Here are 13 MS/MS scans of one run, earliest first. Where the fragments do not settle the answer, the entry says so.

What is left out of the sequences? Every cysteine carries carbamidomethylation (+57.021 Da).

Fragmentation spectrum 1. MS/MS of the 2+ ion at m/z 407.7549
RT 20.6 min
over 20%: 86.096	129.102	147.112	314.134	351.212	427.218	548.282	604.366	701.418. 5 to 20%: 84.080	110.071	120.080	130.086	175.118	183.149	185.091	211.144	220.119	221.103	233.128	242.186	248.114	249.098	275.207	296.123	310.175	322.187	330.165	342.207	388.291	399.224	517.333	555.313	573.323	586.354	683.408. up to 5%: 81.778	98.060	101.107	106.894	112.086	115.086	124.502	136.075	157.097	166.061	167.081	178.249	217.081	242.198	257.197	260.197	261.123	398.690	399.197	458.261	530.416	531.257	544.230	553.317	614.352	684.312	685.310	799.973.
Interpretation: SPLEKLK [50%] / PSLKEIK [15%]
Peak assignments (first sequence): 84.080 imm K-NH3; 86.096 imm L/I; 101.107 imm K; 129.102 y1-H2O+; 130.086 y1-NH3+; 147.112 y1+; 157.097 a2+; 167.081 b2-H2O+; 185.091 b2+; 242.186 y2-H2O+; 260.197 y2+; 388.291 y3+; 399.224 a4+; 427.218 b4+; 517.333 y4+; 555.313 b5+

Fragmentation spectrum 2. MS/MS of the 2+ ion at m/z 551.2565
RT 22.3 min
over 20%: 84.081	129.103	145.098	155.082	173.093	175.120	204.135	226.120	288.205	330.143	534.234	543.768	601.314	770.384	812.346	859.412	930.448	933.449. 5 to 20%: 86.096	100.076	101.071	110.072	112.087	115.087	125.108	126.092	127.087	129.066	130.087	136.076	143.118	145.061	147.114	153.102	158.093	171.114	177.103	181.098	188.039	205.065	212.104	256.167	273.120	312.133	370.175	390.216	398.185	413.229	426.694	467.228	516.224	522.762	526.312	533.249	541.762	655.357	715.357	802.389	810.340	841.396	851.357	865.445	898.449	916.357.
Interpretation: no confident match

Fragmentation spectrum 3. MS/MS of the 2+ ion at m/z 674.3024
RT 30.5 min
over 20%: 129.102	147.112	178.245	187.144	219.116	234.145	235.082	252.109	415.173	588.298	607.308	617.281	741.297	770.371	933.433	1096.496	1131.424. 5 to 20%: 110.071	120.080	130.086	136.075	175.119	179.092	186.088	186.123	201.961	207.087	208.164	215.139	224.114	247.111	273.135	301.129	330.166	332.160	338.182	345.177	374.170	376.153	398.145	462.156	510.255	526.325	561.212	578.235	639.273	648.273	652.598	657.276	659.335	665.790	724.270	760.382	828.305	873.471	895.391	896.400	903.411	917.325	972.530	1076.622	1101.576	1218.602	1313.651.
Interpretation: no peptide assigned

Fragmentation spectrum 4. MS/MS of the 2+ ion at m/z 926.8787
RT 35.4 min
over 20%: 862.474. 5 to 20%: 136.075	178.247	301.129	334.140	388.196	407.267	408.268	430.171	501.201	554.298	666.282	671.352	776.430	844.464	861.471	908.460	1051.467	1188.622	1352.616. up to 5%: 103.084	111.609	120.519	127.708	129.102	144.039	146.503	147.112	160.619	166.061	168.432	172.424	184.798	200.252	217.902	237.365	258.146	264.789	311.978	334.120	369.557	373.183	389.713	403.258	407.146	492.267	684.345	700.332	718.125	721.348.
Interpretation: none found

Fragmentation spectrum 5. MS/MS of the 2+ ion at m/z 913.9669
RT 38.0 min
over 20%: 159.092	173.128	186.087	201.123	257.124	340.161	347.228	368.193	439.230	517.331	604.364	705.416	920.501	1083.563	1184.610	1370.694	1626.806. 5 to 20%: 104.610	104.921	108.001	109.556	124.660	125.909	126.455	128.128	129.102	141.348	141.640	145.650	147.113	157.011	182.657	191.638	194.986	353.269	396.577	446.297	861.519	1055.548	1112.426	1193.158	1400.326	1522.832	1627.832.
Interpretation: unassigned

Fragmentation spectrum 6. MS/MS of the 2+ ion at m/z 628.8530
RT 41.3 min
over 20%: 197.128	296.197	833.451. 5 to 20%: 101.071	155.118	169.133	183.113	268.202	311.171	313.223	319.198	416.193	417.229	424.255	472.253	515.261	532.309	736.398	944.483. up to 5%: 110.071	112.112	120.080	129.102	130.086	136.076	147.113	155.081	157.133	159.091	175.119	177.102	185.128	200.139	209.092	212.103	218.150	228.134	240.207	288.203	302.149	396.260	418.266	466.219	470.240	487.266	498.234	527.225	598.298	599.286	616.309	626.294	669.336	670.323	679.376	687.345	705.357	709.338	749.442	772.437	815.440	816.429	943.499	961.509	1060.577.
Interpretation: unknown

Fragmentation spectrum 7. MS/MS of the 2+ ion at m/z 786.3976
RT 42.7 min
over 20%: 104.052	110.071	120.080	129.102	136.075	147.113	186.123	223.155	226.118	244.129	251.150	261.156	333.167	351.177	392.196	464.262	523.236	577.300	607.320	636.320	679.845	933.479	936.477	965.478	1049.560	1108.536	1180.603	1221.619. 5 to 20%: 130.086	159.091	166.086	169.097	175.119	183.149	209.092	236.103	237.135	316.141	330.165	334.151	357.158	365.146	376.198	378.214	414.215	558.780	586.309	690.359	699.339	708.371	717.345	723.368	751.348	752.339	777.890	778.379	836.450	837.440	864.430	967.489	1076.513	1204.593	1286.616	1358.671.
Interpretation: unassigned

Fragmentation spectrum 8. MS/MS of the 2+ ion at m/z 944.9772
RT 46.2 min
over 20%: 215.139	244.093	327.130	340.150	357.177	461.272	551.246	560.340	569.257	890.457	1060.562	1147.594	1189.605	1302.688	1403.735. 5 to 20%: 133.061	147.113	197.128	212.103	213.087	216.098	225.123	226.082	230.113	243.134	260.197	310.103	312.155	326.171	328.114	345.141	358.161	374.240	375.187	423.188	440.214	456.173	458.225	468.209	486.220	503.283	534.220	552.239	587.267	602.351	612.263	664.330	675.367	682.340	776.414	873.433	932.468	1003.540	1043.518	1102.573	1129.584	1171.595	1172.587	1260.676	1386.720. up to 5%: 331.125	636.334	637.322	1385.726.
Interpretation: unidentified

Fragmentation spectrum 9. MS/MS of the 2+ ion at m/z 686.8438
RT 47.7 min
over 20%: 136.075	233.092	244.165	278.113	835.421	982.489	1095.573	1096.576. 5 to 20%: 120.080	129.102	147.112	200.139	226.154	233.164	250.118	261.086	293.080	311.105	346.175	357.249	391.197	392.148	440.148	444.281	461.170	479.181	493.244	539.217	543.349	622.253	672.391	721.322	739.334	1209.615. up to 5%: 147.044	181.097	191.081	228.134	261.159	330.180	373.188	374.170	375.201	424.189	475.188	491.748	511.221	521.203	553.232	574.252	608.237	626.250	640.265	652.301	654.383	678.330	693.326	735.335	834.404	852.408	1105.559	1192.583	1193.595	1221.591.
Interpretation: unidentified

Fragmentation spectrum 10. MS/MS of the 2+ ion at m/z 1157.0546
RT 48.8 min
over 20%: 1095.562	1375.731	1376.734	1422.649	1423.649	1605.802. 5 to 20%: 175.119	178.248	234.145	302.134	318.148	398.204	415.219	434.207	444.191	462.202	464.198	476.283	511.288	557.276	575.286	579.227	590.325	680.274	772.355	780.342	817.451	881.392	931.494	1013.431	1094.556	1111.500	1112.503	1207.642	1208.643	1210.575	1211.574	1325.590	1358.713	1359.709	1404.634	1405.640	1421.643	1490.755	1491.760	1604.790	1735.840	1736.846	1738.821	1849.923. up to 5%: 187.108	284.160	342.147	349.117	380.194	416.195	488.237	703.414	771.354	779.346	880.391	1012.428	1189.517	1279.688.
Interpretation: no peptide assigned
Seems to contain ions of: GSM(+15.99)GLLMNDPALYNNLNSTLR (2+), giving 175.119 y1+; 349.117 b4+; 462.202 b5+; 476.283 y4+; 575.286 b6+; 590.325 y5+; 703.414 y6+; 817.451 y7+; 931.494 y8+; 1094.556 y9+; 1207.642 y10+; 1375.731 y12+; 1490.755 y13+; 1735.840 y15+

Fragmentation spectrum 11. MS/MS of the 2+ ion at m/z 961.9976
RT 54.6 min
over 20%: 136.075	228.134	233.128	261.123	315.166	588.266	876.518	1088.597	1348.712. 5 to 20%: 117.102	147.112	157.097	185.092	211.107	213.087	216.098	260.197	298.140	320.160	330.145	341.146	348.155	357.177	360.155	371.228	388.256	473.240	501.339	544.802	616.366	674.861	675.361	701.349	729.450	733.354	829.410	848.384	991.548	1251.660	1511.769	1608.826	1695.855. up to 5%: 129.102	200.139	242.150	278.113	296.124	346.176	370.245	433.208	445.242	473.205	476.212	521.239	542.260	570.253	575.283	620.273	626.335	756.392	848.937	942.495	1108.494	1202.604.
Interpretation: no peptide assigned

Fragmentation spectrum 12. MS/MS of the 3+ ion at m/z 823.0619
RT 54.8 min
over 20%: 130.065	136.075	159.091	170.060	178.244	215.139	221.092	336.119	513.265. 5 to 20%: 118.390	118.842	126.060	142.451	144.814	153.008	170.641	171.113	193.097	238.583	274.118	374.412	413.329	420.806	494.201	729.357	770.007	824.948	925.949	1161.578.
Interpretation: none found

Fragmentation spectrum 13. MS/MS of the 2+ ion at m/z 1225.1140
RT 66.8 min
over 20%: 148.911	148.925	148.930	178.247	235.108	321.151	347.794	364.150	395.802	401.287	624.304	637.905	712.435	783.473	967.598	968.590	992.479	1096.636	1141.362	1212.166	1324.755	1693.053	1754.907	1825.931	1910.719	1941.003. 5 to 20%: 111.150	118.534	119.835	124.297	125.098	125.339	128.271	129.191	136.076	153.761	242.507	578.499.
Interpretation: SFEFLKQFCPSIIDGSVRYR [60%]
Peak assignments: 136.076 imm Y; 235.108 b2+; 321.151 y2-NH3+; 364.150 b3+; 624.304 b5+; 1825.931 y15+

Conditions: The specimen is from Prevotella intermedia ATCC 25611 = DSM 20706. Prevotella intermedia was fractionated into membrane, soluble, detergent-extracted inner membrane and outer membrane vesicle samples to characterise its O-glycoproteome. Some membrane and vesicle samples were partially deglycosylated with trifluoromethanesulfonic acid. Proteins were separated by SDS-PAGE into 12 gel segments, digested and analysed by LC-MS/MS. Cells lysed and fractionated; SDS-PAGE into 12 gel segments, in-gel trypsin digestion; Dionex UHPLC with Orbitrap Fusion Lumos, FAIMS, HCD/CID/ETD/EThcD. Sample conditions: strain: ATCC 25611. For digestion, trypsin was used. For these measurements the instrument was Orbitrap Fusion Lumos.